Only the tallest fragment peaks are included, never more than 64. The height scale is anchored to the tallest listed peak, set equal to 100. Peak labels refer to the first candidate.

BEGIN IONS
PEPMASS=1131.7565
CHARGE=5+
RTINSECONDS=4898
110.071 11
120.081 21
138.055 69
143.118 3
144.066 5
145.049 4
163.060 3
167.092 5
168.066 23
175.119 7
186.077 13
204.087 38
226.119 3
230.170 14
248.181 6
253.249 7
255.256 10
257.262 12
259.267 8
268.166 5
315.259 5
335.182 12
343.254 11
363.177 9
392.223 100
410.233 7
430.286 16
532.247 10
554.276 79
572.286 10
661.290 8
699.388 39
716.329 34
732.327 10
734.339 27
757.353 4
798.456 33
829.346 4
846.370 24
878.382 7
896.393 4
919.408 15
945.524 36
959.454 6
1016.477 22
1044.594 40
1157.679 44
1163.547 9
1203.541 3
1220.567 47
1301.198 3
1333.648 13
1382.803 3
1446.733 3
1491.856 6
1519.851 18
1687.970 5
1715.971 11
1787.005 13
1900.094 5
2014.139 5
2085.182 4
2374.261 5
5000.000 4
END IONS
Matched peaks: none
Shortlist: no confident match

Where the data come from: The origin of the sample is Lathyrus oleraceus subsp. oleraceus. Conditions of this sample: material: seed protein isolate. Cleavage enzyme: trypsin. The instrument was Q Exactive.